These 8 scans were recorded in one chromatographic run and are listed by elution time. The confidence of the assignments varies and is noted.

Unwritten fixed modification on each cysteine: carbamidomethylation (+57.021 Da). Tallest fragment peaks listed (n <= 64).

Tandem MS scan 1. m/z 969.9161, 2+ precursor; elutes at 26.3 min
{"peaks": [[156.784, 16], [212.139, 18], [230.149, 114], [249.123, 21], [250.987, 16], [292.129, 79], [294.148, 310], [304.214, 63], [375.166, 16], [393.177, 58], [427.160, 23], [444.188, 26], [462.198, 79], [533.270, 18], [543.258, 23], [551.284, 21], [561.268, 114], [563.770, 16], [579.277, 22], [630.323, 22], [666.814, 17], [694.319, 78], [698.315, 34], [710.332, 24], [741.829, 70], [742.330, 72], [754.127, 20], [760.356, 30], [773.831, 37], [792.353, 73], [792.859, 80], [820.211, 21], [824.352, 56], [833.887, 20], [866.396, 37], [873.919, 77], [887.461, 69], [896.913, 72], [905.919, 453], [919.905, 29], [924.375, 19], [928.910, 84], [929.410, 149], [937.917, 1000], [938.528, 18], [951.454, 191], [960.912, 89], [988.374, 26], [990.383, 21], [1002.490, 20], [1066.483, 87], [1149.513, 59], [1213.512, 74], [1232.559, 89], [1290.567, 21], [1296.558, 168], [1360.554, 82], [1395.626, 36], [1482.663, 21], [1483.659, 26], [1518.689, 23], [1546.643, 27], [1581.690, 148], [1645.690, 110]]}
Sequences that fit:
#1 SGFTSVMM(+31.99)DGSLREDM(+15.99)K | about even
#2 SGFTSVM(+31.99)MDGSLREDM(+15.99)K | less likely
The site of the modification is ambiguous.
Peaks accounted for (best match):
- 230.149: y2-64
- 292.129: b3
- 294.148: y2
- 375.166: b4-18
- 393.177: b4
- 462.198: b5-18
- 551.284: a6
- 561.268: b6-18
- 579.277: b6
- 630.323: y5-64
- 694.319: y5
- 741.829: y13-64^2+
- 742.330: y13-64^2+ isotope
- 773.831: y13^2+
- 792.353: y14-64^2+
- 792.859: y14-64^2+ isotope
- 824.352: y14^2+
- 887.461: y8-64
- 937.917: p-64^2+
- 951.454: y8
- 960.912: p-18^2+
- 988.374: b9
- 1002.490: y9-64
- 1066.483: y9
- 1296.558: y11-64
- 1360.554: y11
- 1395.626: y12-64
- 1482.663: y13-64
- 1483.659: y13-64 isotope
- 1546.643: y13
- 1645.690: b15

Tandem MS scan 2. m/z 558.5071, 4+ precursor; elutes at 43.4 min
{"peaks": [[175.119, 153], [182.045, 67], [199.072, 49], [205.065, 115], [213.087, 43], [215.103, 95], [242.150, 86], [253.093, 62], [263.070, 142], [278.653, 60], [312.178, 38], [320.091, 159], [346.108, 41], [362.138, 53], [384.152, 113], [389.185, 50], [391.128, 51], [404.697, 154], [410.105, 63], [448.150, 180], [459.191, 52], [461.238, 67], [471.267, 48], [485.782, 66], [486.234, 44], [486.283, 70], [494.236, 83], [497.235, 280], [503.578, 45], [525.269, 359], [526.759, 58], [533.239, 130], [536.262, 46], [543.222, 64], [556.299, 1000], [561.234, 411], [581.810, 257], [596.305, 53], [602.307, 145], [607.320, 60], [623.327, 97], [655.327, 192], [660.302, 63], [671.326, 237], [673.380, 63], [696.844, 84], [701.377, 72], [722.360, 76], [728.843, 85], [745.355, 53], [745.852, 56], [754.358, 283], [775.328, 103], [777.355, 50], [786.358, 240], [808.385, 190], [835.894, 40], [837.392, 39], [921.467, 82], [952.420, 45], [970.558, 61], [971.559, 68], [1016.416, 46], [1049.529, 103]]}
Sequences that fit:
#1 M(+15.99)GDAGLVDMM(+31.99)LGALHDPFHR | about even
#2 M(+15.99)GDAGLVDM(+31.99)MLGALHDPFHR | about even
The site of the modification is ambiguous.
Peaks accounted for (best match):
- 175.119: y1
- 205.065: b2
- 213.087: internal DP
- 215.103: internal VD
- 242.150: internal AGL
- 253.093: internal HD
- 278.653: y4^2+
- 312.178: y2
- 320.091: b3
- 384.152: b5-64
- 391.128: b4
- 404.697: y6^2+
- 410.105: internal DMM(+31.99)
- 448.150: b5
- 461.238: y7^2+
- 486.234: y12^3+
- 497.235: b6-64
- 525.269: y9^2+
- 533.239: a6
- 543.222: b6-18
- 556.299: y4
- 561.234: b6
- 581.810: y10^2+
- 596.305: b7-64
- 660.302: b7
- 671.326: y5
- 728.843: y12^2+
- 775.328: b8
- 777.355: y13-18^2+
- 786.358: y13^2+
- 808.385: y6
- 835.894: y14^2+
- 921.467: y7
- 1049.529: y9

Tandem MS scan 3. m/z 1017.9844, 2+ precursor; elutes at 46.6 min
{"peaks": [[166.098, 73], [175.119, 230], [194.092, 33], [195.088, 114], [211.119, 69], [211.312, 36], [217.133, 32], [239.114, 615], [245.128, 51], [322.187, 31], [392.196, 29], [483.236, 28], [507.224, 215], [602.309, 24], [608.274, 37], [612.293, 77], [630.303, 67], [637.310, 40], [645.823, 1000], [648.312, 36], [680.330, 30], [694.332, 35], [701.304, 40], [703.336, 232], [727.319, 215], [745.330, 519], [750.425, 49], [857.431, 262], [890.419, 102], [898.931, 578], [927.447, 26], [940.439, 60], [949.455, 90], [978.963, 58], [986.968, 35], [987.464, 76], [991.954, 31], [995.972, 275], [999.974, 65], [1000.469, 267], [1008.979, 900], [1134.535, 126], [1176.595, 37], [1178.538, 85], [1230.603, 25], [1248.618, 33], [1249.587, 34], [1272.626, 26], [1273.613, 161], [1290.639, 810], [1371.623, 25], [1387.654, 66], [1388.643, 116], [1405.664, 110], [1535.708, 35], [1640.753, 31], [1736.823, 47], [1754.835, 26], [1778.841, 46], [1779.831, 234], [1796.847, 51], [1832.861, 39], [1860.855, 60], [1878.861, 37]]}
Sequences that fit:
#1 HTPFFN(+0.98)NYRPQFYFR | almost certain
Peaks accounted for:
- 175.119: y1
- 211.119: a2
- 217.133: internal PF-28
- 239.114: b2
- 245.128: internal PF
- 322.187: y2
- 392.196: internal PFF
- 483.236: b4
- 507.224: internal PFFN(+0.98)
- 602.309: a5
- 612.293: b5-18
- 630.303: b5
- 637.310: y9-17^2+
- 645.823: y9^2+
- 703.336: y10^2+
- 727.319: b6-18
- 745.330: b6
- 857.431: y6
- 890.419: y13-17^2+
- 898.931: y13^2+
- 949.455: y14^2+
- 1008.979: p-18^2+
- 1176.595: y8
- 1178.538: b9
- 1273.613: y9-17
- 1290.639: y9
- 1388.643: y10-17
- 1405.664: y10
- 1535.708: y11-17
- 1779.831: y13-17
- 1796.847: y13
- 1832.861: a14
- 1860.855: b14

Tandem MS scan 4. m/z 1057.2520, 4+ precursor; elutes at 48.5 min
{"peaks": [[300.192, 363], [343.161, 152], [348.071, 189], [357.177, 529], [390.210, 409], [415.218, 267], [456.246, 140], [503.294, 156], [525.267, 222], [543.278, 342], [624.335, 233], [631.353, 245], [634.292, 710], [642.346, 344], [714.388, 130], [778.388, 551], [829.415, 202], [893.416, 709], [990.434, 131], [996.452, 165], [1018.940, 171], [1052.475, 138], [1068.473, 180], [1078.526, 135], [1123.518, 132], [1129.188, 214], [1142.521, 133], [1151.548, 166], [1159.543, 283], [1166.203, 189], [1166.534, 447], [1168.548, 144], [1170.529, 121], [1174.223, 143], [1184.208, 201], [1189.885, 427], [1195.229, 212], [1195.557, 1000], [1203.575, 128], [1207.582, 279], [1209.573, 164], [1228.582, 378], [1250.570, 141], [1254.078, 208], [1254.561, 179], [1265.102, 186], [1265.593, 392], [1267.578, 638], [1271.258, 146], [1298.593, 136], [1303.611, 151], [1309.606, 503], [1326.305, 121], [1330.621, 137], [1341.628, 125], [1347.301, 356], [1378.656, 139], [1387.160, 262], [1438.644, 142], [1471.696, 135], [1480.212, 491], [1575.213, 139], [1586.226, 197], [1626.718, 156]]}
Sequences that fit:
#1 SVLDQVAQTLGQHQDVSANVVGHTDSTGNPNYN(+0.98)M(+15.99)QLSQR | almost certain
Peaks accounted for:
- 300.192: b3
- 343.161: internal DQV
- 357.177: internal LDQ
- 390.210: y3
- 415.218: b4
- 456.246: internal VLDQ
- 503.294: y4
- 525.267: b5-18
- 543.278: b5
- 624.335: b6-18
- 631.353: y5
- 634.292: y10^2+
- 642.346: b6
- 714.388: y6-64
- 778.388: y6
- 829.415: y7-64
- 893.416: y7
- 990.434: y17^2+
- 1018.940: y18^2+
- 1068.473: y19^2+
- 1129.188: y31^3+
- 1170.529: y9
- 1195.557: y33^3+
- 1203.575: y10-64
- 1228.582: y34^3+
- 1254.078: y23^2+
- 1267.578: y10
- 1271.258: y35^3+
- 1303.611: y24^2+
- 1309.606: y36^3+
- 1347.301: y37^3+
- 1438.644: y12
- 1471.696: b29-17^2+
- 1480.212: b29^2+
- 1586.226: y29^2+
- 1626.718: y14

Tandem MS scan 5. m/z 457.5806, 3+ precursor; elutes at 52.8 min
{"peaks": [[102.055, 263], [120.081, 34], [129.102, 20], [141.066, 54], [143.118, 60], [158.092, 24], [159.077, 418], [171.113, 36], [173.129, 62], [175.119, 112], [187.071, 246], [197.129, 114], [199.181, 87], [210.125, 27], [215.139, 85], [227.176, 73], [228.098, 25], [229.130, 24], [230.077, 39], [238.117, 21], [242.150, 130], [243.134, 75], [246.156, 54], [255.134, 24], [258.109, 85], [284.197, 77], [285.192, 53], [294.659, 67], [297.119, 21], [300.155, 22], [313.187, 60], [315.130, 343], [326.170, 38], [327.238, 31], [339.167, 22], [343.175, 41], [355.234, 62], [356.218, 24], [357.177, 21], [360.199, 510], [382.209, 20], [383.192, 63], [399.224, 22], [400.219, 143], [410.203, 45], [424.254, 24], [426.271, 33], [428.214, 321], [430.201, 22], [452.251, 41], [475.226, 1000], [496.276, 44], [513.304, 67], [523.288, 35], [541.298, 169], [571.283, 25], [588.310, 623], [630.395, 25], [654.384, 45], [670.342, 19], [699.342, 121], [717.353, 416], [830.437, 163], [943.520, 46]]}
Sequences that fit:
#1 DAAGILLEIN(+0.98)NAR | almost certain
Peaks accounted for:
- 102.055: imm(E)
- 143.118: internal GI-28
- 158.092: y1-17
- 159.077: a2
- 171.113: internal GI
- 175.119: y1
- 187.071: b2
- 199.181: internal IL-28
- 215.139: internal LE-28
- 227.176: internal IL
- 229.130: y2-17
- 230.077: internal N(+0.98)N
- 238.117: y4^2+
- 242.150: internal AGI
- 243.134: internal LE
- 246.156: y2
- 258.109: b3
- 284.197: internal GIL
- 294.659: y5^2+
- 297.119: b4-18
- 313.187: internal AAGI
- 315.130: b4
- 343.175: y3-17
- 355.234: internal AGIL
- 356.218: internal LLE
- 360.199: y3
- 400.219: a5
- 410.203: b5-18
- 428.214: b5
- 475.226: y4
- 513.304: a6
- 523.288: b6-18
- 541.298: b6
- 571.283: y5-17
- 588.310: y5
- 654.384: b7
- 699.342: y6-18
- 717.353: y6
- 830.437: y7
- 943.520: y8

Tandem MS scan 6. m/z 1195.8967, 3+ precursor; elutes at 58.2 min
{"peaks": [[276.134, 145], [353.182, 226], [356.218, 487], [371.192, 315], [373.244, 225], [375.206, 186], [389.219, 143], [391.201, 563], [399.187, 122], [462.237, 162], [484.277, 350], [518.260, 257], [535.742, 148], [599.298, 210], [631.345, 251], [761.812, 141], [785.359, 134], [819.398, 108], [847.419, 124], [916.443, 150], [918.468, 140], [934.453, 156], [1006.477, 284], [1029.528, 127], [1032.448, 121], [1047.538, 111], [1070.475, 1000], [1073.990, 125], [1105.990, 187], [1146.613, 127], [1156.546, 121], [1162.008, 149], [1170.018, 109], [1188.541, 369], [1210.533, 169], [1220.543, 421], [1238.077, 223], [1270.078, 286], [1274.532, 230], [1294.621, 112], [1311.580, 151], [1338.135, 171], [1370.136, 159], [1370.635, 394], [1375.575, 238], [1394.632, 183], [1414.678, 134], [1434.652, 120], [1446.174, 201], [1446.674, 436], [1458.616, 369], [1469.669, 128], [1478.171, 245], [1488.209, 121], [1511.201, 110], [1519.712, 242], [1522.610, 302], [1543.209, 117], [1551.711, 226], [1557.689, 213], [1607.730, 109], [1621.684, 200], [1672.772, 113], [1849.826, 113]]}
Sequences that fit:
#1 IELQFSESLVTQFSGANLVMTGM(+31.99)PGMADHAPM(+15.99)K | about even
#2 IELQFSESLVTQFSGANLVM(+31.99)TGMPGMADHAPM(+15.99)K | about even
The site of the modification is ambiguous.
Peaks accounted for (best match):
- 276.134: internal QF
- 353.182: internal ELQ-18
- 356.218: b3
- 371.192: internal ELQ
- 389.219: internal LQF
- 391.201: y3
- 462.237: y4
- 484.277: b4
- 518.260: internal ELQF
- 535.742: y10^2+
- 599.298: y5
- 631.345: b5
- 761.812: y14^2+
- 785.359: y7
- 847.419: b7
- 916.443: b8-18
- 934.453: b8
- 1006.477: y10-64
- 1029.528: b9-18
- 1032.448: y20^2+
- 1047.538: b9
- 1070.475: y10
- 1073.990: y21-64^2+
- 1105.990: y21^2+
- 1146.613: b10
- 1170.018: y22^2+
- 1188.541: y23-64^2+
- 1220.543: y23^2+
- 1238.077: y24-64^2+
- 1270.078: y24^2+
- 1338.135: y26-64^2+
- 1370.136: y26^2+
- 1370.635: y26^2+ isotope
- 1434.652: y27^2+
- 1446.174: y28-64^2+
- 1446.674: y28-64^2+ isotope
- 1458.616: y14-64
- 1469.669: y28-17^2+
- 1478.171: y28^2+
- 1519.712: y29-64^2+
- 1522.610: y14
- 1551.711: y29^2+
- 1557.689: y15-64
- 1621.684: y15

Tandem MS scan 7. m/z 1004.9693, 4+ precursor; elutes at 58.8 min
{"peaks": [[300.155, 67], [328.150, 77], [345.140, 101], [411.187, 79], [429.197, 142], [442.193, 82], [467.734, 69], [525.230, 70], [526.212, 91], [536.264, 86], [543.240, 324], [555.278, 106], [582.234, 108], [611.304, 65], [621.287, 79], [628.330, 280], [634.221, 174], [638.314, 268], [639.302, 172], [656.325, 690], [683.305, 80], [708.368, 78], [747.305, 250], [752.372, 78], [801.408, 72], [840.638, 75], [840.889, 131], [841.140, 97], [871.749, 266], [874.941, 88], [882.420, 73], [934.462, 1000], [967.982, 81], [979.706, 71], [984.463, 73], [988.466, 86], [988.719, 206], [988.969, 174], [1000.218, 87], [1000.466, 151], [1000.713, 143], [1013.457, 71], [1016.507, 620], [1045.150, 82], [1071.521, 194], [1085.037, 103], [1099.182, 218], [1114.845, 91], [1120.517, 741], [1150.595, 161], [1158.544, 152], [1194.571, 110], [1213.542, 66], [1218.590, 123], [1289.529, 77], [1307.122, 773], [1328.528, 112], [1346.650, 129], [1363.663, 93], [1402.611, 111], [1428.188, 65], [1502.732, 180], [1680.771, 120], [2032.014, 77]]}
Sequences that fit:
#1 TPTENLPEMM(+15.99)ELPESMHPWFVGVQFHPEFTSTPR picked at isotope +2 | highly likely
#2 TPTENLPEM(+15.99)MELPESMHPWFVGVQFHPEFTSTPR picked at isotope +2 | less likely
The site of the modification is ambiguous.
Peaks accounted for (best match):
- 300.155: b3
- 328.150: internal PTE
- 345.140: internal TEN
- 411.187: b4-18
- 429.197: b4
- 442.193: internal PTEN
- 467.734: y8^2+
- 525.230: b5-18
- 526.212: b5-17
- 536.264: y9^2+
- 543.240: b5
- 555.278: internal PTENL
- 582.234: internal PESMH
- 628.330: a6
- 634.221: internal PEMM(+15.99)E
- 638.314: b6-18
- 639.302: b6-17
- 656.325: b6
- 708.368: y6
- 747.305: internal PEMM(+15.99)EL
- 801.408: y14^2+
- 871.749: y22^3+
- 874.941: y15^2+
- 882.420: b8
- 934.462: y8
- 967.982: y16^2+
- 988.466: p-64^4+
- 988.719: p-64^4+ isotope
- 988.969: p-64^4+ 2nd isotope
- 1000.218: p-17^4+
- 1000.466: p-17^4+ isotope
- 1000.713: p-17^4+ 2nd isotope
- 1013.457: b9
- 1016.507: y17^2+
- 1045.150: y26^3+
- 1071.521: y9
- 1085.037: y18^2+
- 1120.517: y28^3+
- 1218.590: y10
- 1289.529: b11
- 1307.122: y22^2+
- 1346.650: y11
- 1363.663: y23^2+
- 1402.611: b12
- 1428.188: y24^2+
- 1502.732: y13
- 2032.014: y17

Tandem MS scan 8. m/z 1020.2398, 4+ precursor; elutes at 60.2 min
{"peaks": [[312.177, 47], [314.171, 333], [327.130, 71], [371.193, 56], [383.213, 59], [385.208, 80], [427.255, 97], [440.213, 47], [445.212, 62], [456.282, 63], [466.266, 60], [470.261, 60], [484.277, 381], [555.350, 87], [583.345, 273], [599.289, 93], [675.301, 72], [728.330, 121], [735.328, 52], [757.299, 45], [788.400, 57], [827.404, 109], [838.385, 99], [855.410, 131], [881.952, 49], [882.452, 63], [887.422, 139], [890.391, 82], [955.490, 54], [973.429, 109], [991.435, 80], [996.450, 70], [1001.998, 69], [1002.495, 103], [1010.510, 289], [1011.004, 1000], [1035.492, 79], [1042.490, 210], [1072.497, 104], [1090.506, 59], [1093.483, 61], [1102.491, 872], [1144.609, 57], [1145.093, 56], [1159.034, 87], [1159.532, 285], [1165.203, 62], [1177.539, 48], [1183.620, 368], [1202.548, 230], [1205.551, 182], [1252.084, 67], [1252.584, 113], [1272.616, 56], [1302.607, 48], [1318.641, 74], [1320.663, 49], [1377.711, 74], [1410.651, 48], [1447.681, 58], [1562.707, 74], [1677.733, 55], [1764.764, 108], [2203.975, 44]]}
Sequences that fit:
#1 DVVLGVPSM(+15.99)LTESQTVSLPDNLSDDELYSQVESEAHR picked at isotope +2 | almost certain
Peaks accounted for:
- 312.177: y2
- 314.171: b3
- 327.130: internal PDN
- 383.213: y3
- 427.255: b4
- 440.213: y11^3+
- 445.212: internal PSM(+15.99)L
- 456.282: a5
- 466.266: b5-18
- 484.277: b5
- 555.350: a6
- 583.345: b6
- 599.289: y5
- 675.301: internal PSM(+15.99)LTE
- 728.330: y6
- 735.328: y19^3+
- 827.404: y7
- 996.450: y17^2+
- 1042.490: y9
- 1093.483: y19-18^2+
- 1102.491: y19^2+
- 1159.034: y20^2+
- 1159.532: y20^2+ isotope
- 1165.203: y31^3+
- 1202.548: y21^2+
- 1205.551: y10
- 1252.084: y22^2+
- 1252.584: y22^2+ isotope
- 1302.607: y23^2+
- 1318.641: y11
- 1447.681: y12
- 1562.707: y13
- 1677.733: y14
- 1764.764: y15
- 2203.975: y19

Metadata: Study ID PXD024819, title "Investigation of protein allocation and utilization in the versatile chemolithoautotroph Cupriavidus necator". The biological material was derived from Cupriavidus necator H16. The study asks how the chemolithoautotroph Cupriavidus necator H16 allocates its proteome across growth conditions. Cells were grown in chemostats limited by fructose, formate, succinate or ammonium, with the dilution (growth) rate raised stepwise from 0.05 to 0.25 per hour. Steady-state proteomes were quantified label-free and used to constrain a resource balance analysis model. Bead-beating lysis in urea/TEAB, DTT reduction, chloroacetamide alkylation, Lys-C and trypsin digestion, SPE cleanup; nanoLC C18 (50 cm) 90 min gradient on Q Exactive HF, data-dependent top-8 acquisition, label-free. Conditions of this sample: strain: H16 (DSM 428); genome: GCA_000009285.2; material: whole cells; setting: chemostat steady state; medium: minimal medium, ammonium limitation (fructose carbon source); dilution rate: 0.25 per hour. Digest: trypsin. The fragmentation method was HCD, and the measurements were made on Q Exactive HF.